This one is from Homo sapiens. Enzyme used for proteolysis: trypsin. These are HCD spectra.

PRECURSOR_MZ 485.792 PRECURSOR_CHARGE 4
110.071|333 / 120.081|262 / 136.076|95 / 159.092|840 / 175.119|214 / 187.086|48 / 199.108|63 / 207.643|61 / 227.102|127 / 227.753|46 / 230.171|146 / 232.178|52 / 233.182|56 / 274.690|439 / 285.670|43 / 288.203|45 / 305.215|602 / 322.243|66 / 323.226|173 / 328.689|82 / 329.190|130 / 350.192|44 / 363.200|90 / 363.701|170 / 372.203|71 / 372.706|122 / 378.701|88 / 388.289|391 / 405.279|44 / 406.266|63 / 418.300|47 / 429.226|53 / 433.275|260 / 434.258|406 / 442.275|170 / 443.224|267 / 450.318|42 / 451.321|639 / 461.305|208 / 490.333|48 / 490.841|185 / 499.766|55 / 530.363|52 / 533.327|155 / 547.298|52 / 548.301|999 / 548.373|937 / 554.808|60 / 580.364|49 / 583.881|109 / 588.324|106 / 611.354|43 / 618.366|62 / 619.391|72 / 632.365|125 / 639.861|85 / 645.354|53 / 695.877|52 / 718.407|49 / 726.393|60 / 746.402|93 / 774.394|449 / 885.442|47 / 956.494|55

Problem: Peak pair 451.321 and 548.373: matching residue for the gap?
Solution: The gap comes to 97.052. The residue that fits is proline (P), residue mass 97.053.

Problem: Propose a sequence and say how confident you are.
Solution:
  [+304.2071]-QDPEWK[+304.2071]PK[+304.2071], confident, 99%

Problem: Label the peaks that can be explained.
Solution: 548.301 [b2] | 548.373 [y2] | 159.092 [W immonium] | 451.321 [y1] | 305.215 [cleaved tag] | 774.394 [b4] | 274.690 [y2++] | 433.275 [b1] | 490.841 [y3++] | 227.102 [internal PE] | 583.881 [y4++] | 746.402 [a4] | 619.391 [internal WK[+304.2071]] | 199.108 [internal PE-CO] | 645.354 [b3] | 530.363 [y2-H2O] | 405.279 [a1]

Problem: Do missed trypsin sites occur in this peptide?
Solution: Zero missed sites.

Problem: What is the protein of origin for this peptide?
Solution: Coiled-coil domain-containing protein 50 (CCDC50, Q8IVM0), residues 233 to 240.

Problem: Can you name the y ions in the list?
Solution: y1, y2, y3 and y4.

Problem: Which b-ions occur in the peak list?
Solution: b1, b2, b3 and b4.